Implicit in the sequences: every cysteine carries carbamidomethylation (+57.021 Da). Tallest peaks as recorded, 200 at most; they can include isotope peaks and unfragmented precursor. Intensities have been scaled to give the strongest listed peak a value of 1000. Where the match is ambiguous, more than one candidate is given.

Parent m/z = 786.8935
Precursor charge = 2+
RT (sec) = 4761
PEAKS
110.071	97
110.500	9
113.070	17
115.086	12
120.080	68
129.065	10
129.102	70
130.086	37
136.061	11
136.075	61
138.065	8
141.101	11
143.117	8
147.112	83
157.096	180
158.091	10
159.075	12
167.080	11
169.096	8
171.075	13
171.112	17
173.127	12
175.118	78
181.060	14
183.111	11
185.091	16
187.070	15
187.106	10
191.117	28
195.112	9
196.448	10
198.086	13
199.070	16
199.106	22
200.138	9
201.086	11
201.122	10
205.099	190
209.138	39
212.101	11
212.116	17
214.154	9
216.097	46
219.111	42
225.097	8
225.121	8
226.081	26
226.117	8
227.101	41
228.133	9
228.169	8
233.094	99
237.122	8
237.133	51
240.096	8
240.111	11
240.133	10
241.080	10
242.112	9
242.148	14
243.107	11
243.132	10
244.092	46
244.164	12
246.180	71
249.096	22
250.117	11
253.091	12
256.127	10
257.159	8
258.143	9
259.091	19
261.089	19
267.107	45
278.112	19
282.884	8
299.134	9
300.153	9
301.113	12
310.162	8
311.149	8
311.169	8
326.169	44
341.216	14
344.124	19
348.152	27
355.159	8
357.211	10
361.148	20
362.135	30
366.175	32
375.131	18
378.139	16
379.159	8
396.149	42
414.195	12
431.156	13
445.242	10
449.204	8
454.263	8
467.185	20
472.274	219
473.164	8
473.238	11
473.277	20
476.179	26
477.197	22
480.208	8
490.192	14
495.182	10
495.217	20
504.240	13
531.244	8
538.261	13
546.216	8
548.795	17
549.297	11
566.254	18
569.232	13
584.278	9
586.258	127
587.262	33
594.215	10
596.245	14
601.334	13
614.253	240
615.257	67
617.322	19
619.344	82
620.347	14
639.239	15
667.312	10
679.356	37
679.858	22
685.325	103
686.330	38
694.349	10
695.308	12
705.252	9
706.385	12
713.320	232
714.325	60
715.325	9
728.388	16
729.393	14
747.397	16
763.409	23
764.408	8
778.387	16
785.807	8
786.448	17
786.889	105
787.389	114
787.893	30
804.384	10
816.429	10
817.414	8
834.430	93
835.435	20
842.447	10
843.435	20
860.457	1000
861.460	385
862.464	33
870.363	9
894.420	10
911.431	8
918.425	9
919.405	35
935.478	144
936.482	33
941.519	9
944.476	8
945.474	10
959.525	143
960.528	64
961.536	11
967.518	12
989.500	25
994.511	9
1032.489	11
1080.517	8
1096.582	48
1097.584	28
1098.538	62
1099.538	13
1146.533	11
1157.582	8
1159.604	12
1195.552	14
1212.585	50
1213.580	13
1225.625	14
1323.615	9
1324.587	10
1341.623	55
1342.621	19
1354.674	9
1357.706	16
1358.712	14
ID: FAEEHVPGSPFTVR - 99%
PTMs: none
Molecular formula: C72H105N19O21
Calculated mass: 1571.7732 Da
Precursor mass error: -0.5 ppm
Explained intensity: 57%
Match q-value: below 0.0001
From protein: Filamin B (FLNB, A0A671XTP3)
Taxon: Sparus aurata
Order taken from the database: F1-A2, S9-V13
Peak labels:
mz,ion
175.118,y1 +R
706.385,y6
763.409,y7 +G
860.457,y8 +P
959.525,y9 +V
1096.582,y10 +H
548.795,y10^2
1225.625,y11 +E
1354.674,y12 +E
219.111,b2 +FA
348.152,b3 +E
477.197,b4 +E
614.253,b5 +H
713.320,b6 +V
158.091,y1-NH3
257.159,y2-NH3
842.447,y8-H2O
843.435,y8-NH3
941.519,y9-H2O
596.245,b5-H2O
695.308,b6-H2O
191.117,a2
586.258,a5
685.325,a6
786.889,precursor^2
157.096,int SP-CO
167.080,int SP-H2O
173.127,int TV-CO
183.111,int TV-H2O
185.091,int SP
201.086,int AE
201.122,int TV
209.138,int HV-CO
237.133,int HV
241.080,int EE-H2O
242.112,int PGS
249.096,int EH-H2O
259.091,int EE
267.107,int EH
366.175,int EHV
378.139,int EEH-H2O
396.149,int EEH
445.242,int PFTV
467.185,int AEEH
495.217,int EEHV
110.071,imm(H)
120.080,imm(F)
549.297,y10^2 isotope
587.262,a5 isotope
615.257,b5 isotope
686.330,a6 isotope
714.325,b6 isotope
715.325,b6 2nd isotope
764.408,y7 isotope
787.389,precursor^2 isotope
787.893,precursor^2 2nd isotope
861.460,y8 isotope
862.464,y8 2nd isotope
960.528,y9 isotope
961.536,y9 2nd isotope
1097.584,y10 isotope
Likely interfering peptide: TMENYTSQFPEVK, 2+, precursor 787.36. Ions: y1 147.112, b2 233.094, y2 246.180, b3 362.135, y4 472.274, b4 476.179, y5 619.344, b5 639.239, y6 747.397, y7 834.430, y8 935.478, y9 1098.538, y10 1212.585, y11 1341.623

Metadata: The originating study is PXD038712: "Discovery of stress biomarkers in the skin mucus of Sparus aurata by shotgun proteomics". The sample was prepared from Sparus aurata. Sample details: material: skin mucus; treatment: hypoxia. Protease used: trypsin. The mass spectrometer used for acquisition was Q Exactive.